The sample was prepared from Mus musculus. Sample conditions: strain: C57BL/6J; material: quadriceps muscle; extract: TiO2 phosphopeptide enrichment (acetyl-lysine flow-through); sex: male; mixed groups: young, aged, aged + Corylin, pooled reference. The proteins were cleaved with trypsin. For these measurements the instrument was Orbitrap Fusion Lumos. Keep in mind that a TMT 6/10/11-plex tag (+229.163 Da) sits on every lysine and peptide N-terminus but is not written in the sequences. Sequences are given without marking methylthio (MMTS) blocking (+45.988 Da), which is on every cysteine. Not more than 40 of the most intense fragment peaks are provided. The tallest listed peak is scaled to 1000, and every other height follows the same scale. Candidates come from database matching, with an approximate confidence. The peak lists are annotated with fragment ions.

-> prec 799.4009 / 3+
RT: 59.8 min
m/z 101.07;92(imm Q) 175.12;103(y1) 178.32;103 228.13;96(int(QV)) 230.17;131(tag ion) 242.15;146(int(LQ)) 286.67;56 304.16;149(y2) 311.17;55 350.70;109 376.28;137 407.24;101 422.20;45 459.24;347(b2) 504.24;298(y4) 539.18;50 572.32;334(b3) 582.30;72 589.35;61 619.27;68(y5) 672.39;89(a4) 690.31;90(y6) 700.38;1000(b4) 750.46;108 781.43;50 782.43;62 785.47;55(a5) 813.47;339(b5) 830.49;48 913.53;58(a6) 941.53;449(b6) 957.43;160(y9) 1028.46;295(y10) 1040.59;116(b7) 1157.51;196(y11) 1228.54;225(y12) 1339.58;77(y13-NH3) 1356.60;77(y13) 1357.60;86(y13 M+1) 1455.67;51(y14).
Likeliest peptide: NDLQLQVQAEAD[-18.0106]GLADAEER
ID confidence: 85%
Chemical formula: C97[13C]4H163N28[15N]O38
Calculated monoisotopic mass: 2395.1818 Da
Explained intensity: 83%
Bonds covered: 15 of 19
Protein match: Myosin-4 (Myh4, Q5SX39)
Organism: Mus musculus
Measured neutral mass: 2395.181 Da